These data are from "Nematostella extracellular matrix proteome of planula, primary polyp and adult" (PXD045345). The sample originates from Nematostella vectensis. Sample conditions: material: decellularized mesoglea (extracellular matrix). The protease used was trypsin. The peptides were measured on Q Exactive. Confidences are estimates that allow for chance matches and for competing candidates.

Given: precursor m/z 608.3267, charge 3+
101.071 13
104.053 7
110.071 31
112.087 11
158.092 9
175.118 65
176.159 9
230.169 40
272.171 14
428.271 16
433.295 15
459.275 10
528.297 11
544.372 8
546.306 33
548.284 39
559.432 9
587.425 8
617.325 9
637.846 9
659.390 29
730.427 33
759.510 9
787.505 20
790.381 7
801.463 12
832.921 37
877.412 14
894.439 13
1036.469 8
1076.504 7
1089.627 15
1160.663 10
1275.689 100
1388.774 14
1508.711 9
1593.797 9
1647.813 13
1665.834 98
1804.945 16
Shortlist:
1. (tmt)-SAASLAAQSSYERPR (0.99)
Elemental formula: C74[13C]4H128N23[15N]O26 | Calculated mass: 1821.9536 Da | Intensity explained: 40% | Bond coverage: 9 of 14 | From protein: Cleavage and polyadenylation specificity factor subunit 6 (NEMVEDRAFT_v1g245267, A7SHB1) | Position in protein: 86-100 | Precursor neutral mass: 1821.958 Da
Peak assignments: y1 = 175.118; tag ion = 230.169; b4 = 546.306; b6 = 730.427; b5 = 659.390; y3 = 428.271; y2 = 272.171; y7-NH3 = 877.412; y7 = 894.439; Imm-Q = 101.071; b7 = 801.463; b4-H2O = 528.297; Imm-R-NH3 = 112.087; b3 = 459.275; y1-NH3 = 158.092; y6-NH3 = 790.381; y9-NH3 = 1076.504